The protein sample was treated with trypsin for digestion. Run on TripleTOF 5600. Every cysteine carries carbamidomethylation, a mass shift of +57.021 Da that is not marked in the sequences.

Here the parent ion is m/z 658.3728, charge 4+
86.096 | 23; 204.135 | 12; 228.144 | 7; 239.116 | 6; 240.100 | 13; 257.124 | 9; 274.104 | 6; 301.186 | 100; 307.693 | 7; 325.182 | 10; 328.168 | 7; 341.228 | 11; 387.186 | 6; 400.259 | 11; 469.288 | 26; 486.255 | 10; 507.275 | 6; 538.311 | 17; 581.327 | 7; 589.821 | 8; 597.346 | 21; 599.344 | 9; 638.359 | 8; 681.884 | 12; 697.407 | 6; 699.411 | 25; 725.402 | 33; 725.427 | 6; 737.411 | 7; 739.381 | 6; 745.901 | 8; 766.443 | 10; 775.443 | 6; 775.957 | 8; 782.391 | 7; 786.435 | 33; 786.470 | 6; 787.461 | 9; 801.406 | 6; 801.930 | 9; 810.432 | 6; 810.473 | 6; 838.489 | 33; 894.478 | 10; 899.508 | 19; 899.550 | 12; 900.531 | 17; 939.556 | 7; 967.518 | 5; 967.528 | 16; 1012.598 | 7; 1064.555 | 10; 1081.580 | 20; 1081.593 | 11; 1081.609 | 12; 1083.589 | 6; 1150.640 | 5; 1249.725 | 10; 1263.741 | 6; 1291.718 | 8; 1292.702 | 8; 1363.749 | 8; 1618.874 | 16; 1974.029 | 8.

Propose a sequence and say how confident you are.
RAIQQQIENPLAQQILSGELVPGK
Confidence: high, 99%
Other contenders: nothing close

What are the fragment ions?
204.14 is y2, 301.19 is y3, 400.26 is y4, 699.41 is y7, 786.44 is y8, 899.51 is y9, 1012.60 is y10, 775.44 is y15++, 1081.59 is y20++, 228.14 is b2, 341.23 is b3, 469.29 is b4, 597.35 is b5, 725.40 is b6, 838.49 is b7, 967.53 is b8, 1081.58 is b9, 589.82 is b10++, 1291.72 is b11, 681.88 is b12++, 745.90 is b13++, 1618.87 is b14, 766.44 is y15-H2O++, 1064.56 is b9-NH3, 697.41 is a6, 257.12 is QQ internal, 274.10 is SGE internal, 387.19 is LSGE internal, 86.10 is imm L/I